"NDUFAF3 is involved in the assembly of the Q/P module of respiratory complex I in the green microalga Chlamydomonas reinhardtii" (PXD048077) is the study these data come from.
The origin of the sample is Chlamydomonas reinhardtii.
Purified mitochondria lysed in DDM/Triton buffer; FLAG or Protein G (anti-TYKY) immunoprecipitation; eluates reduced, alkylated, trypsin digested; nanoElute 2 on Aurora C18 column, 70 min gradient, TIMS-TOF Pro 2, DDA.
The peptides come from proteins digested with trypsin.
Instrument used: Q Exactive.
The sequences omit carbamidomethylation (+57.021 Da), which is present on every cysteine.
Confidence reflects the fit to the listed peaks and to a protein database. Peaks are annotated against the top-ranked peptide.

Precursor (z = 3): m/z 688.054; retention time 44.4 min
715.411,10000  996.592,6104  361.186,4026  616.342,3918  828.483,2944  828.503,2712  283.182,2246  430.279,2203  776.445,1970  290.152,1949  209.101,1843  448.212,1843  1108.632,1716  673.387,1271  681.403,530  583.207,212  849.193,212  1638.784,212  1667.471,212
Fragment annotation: 430.279 -> y4 | 616.342 -> y6 | 715.411 -> y7 | 828.503 -> y8 | 996.592 -> y10 | 290.152 -> b3 | 361.186 -> b4
Hits:
1. AFAAAAPAVAPQPALVGELAAR | 90%
Molecular formula: C94H152N26O26
Calculated mass: 2061.1371 Da
Backbone bonds with an ion: 7 of 21
Source protein: Uncharacterized protein (CHLRE_03g179901v5, A0A2K3DXQ3)
Location: 471-492